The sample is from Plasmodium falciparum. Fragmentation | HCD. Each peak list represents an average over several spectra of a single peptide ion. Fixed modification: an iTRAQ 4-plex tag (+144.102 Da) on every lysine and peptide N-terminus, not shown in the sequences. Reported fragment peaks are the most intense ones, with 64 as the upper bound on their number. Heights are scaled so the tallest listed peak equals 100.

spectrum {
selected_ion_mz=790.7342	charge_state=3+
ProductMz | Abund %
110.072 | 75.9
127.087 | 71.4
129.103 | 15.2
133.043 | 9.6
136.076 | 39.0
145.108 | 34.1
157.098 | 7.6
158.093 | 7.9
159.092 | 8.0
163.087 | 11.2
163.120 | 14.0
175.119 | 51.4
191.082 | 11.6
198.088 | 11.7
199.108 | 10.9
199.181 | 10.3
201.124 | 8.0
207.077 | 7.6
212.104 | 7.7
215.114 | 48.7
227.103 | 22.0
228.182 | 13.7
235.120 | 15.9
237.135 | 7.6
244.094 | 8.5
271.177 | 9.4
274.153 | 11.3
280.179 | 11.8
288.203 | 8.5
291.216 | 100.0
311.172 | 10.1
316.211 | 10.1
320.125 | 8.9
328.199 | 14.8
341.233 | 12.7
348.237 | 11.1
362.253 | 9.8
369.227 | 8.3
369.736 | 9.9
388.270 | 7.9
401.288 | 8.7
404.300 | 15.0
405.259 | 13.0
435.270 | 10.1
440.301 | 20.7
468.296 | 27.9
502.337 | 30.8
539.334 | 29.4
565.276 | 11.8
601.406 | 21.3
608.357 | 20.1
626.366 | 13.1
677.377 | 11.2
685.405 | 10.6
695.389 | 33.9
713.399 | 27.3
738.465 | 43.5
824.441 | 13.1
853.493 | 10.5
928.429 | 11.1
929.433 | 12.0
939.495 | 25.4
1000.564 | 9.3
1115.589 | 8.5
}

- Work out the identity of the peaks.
  y1 +R at 175.119, y2 +L at 288.203, y3 +L at 401.288, y4 +T at 502.337, y5 +V at 601.406, y6 +H at 738.465, y6²⁺ at 369.736, y7 +D at 853.493, y8 +F at 1000.564, y9 +D at 1115.589, b2 +E[-18.0106]L at 369.227, b3 +V at 468.296, b4 +A at 539.334, b5 +S at 626.366, b6 +S at 713.399, b8 +PE at 939.495, y1-NH3 at 158.093, y2-NH3 at 271.177, b5-H2O at 608.357, b6-H2O at 695.389, a2 at 341.233, a3 at 440.301, a6 at 685.405, internal PE-CO at 199.108, internal VT at 201.124, internal PE at 227.103, internal HV at 237.135, internal QD at 244.094, immonium H at 110.072, cleaved tag at 145.108

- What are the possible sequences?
  E[-18.0106]LVASSPEMGQDFDHVTLLR
Estimated probability: 0.99
Alternative assignments: none found

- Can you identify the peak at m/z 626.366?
  m/z 626.366 is labelled b5, which refers to the first 5 residues (ELVAS), charge 1+.

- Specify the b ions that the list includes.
  b2, b3, b4, b5, b6 and b8.

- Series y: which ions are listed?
  y1, y2, y3, y4, y5, y6, y7, y8 and y9.